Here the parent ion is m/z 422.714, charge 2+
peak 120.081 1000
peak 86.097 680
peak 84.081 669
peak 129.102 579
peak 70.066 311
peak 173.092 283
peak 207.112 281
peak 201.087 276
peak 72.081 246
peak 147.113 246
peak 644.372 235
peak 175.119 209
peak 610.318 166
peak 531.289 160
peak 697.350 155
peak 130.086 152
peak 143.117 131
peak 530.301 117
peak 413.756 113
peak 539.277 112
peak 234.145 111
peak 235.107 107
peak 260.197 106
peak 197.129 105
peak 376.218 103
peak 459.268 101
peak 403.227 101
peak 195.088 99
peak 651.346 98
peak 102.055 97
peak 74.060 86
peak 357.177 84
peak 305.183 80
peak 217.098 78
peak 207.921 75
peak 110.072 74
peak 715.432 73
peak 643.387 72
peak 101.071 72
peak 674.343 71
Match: FSAYAASK
Conf.: firm
Share of listed intensity explained: 48%
Cleavages seen: 7 of 7
From protein: Short chain dehydrogenase (RAM_41680, A0A9R0P5N2)
Protein positions: 527-534
Observed mass: 843.413 Da
Fragment matches:
mz,ion
120.081,imm F
84.081,imm K-NH3
129.102,y1-H2O
207.112,a2
147.113,y1
610.318,y6
697.350,y7
130.086,y1-NH3
539.277,y5
234.145,y2
235.107,b2
376.218,y4
305.183,y3
217.098,b2-H2O

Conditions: Organism: Amycolatopsis mediterranei S699. The sample: material: cells. Protease for the digest: trypsin. MS instrument: Q Exactive.